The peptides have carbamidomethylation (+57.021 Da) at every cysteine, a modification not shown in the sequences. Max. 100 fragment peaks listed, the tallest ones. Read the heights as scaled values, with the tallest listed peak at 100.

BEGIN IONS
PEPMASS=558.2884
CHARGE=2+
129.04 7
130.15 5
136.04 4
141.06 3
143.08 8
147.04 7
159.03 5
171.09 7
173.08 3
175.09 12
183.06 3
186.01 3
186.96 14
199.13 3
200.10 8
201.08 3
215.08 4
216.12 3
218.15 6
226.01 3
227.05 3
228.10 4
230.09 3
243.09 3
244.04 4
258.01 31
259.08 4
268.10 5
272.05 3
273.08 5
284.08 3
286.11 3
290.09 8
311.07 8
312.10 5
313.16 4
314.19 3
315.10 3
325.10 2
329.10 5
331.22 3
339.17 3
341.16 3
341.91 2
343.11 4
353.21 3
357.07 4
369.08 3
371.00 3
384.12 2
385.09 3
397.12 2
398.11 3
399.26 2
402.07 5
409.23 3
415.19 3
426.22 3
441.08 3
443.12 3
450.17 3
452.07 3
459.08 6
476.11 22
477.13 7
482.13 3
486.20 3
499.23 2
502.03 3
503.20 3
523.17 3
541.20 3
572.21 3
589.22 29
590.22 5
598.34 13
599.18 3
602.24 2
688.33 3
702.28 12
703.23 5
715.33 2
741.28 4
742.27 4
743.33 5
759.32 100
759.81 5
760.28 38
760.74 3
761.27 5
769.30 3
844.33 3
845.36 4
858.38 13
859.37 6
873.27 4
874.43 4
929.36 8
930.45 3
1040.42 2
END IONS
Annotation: y1 = 175.09 | y2 = 290.09 | y4 = 476.11 | y5 = 589.22 | y6 = 702.28 | y7 = 759.32 | y8 = 858.38 | y9 = 929.36 | b2 = 186.96 | b3 = 258.01 | b4 = 357.07 | y2-H2O = 272.05 | y3-NH3 = 402.07 | y4-NH3 = 459.08 | y5-NH3 = 572.21 | y7-H2O = 741.28 | y7-NH3 = 742.27 | b4-H2O = 339.17 | a2 = 159.03 | a3 = 230.09 | a4 = 329.10 | y4 isotope = 477.13 | y5 isotope = 590.22 | y6 isotope = 703.23 | y8 isotope = 859.37 | y9 isotope = 930.45
Top hit: ADAVGLLGEDR
Conf.: near certain, 99%
Alternative assignments: n/a
Mods: none; Elemental formula: C46H78N14O18; Precursor mass error: +0.4 ppm; Explained intensity: 51%; Bond coverage: 8 of 10; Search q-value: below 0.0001; From protein: FeMo cofactor biosynthesis protein NifB (Tery_4133, Q10X83); Taxon: Trichodesmium erythraeum; Order taken from the database: A1-D2, G8-E9

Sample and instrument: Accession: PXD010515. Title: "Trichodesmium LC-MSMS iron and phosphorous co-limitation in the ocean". This one is from Trichodesmium erythraeum IMS101. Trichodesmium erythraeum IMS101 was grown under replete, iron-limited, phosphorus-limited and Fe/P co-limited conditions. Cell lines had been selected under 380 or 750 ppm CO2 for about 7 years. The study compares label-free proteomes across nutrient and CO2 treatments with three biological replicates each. The digesting enzyme was trypsin. The data come from Orbitrap Fusion. Fragments were measured at unit resolution, so match them within 0.5 m/z.